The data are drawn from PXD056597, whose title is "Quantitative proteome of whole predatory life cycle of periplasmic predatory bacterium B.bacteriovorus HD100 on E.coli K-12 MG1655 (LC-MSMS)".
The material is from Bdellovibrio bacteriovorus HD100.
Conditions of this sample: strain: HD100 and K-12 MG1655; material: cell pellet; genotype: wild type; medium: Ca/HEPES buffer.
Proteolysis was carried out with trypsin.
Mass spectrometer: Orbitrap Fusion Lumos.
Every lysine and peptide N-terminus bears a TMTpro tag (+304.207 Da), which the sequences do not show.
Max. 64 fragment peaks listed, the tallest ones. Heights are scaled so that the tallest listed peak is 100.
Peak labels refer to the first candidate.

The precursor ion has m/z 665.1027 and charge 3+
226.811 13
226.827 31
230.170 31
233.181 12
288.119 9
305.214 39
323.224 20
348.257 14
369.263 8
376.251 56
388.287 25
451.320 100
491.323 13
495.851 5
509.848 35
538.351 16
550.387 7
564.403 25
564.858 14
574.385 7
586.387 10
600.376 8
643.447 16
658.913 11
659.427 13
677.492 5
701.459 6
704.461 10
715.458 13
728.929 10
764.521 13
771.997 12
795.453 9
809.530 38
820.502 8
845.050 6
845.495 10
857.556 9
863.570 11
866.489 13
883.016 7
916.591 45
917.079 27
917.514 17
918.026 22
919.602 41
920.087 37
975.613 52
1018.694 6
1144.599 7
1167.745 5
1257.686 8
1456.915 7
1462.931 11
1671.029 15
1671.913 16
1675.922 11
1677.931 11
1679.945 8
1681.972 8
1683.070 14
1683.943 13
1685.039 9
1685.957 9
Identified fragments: y1 (451.320); y2 (564.403); y3 (677.492); y4 (764.521); y6 (975.613); y7 2+ (704.461); y9 2+ (809.530); b1 (376.251); b3 (586.387); b4 (1018.694); b4 2+ (509.848); b7 2+ (658.913); b8 2+ (715.458); b9 2+ (771.997); a1 (348.257); precursor-NH3 3+ (659.427); internal PIK (643.447); whole tag (305.214)
Candidate peptides:
- APIKPNSIIK | 0.99
Modifications: only the fixed ones
Chemical formula: C74[13C]21H164N16[15N]6O22
Error: -2.7 ppm
Backbone bonds with an ion: 7 of 9
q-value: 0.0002
Source protein: Transglycosylase SLT domain-containing protein (Bd3073, Q6MIS5)
Location: 141-150
Observed mass: 1992.286 Da